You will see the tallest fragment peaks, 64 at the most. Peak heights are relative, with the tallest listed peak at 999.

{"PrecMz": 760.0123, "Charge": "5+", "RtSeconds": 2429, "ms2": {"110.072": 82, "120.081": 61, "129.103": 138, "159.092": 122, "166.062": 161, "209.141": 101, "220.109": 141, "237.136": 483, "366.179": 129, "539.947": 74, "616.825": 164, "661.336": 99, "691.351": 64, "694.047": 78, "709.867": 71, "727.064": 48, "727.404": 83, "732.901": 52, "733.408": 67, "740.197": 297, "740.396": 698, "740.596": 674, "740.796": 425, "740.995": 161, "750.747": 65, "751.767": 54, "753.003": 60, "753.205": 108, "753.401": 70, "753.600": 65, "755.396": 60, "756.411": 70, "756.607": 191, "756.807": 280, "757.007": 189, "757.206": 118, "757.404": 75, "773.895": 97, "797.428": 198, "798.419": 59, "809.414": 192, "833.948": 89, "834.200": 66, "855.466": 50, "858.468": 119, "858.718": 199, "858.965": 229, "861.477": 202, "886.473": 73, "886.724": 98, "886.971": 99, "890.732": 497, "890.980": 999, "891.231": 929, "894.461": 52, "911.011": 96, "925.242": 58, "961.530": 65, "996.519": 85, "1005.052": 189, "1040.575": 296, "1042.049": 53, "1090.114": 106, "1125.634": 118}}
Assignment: VHEVVRPTDAQWQAVASTVKETILAAKREEMFR
Estimated probability: 90%
Theoretical neutral mass: 3794.9890 Da | Intensity explained: 56% | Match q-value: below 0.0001 | Protein: Periplasmic chaperone PpiD (DVU_1065, Q72D64) | Position in protein: 576-608 | Species: Nitratidesulfovibrio vulgaris | Precursor neutral mass: 3795.025 Da | Order not shown by the fragments: V4-Q11, T22-R33
Identified fragments: 732.901 is y12²⁺, 797.428 is y13²⁺, 861.477 is y14²⁺, 911.011 is y15²⁺, 961.530 is y16²⁺, 1005.052 is y17²⁺, 1040.575 is y18²⁺, 694.047 is y18³⁺, 1090.114 is y19²⁺, 727.064 is y19³⁺, 1125.634 is y20²⁺, 750.747 is y20³⁺, 855.466 is y22³⁺, 740.197 is y32⁵⁺, 237.136 is b2, 366.179 is b3, 616.825 is b11²⁺, 709.867 is b12²⁺, 773.895 is b13²⁺, 809.414 is b14²⁺, 539.947 is b14³⁺, 894.461 is b16²⁺, 209.141 is a2, 756.411 is precursor-H2O⁵⁺, 756.607 is precursor-NH3⁵⁺, 110.072 is H immonium, 120.081 is F immonium, 159.092 is W immonium, 727.404 is y19³⁺ isotope, 733.408 is y12²⁺ isotope, 740.396 is y32⁵⁺ isotope, 740.596 is y32⁵⁺ 2nd isotope, 740.796 is y32⁵⁺ 3rd isotope, 756.807 is precursor-NH3⁵⁺ isotope, 757.007 is precursor-NH3⁵⁺ 2nd isotope, 757.206 is precursor-NH3⁵⁺ 3rd isotope

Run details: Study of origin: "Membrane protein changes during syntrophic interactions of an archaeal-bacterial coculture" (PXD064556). Species in the dataset: Nitratidesulfovibrio vulgaris str. Hildenborough and Methanococcus maripaludis S2. Experimental condition: material: whole cells; medium: CCMA medium, anaerobic, 37 °C; time: stationary phase. Protease used: trypsin. The instrument was Orbitrap Exploris 480, and the fragmentation method was HCD.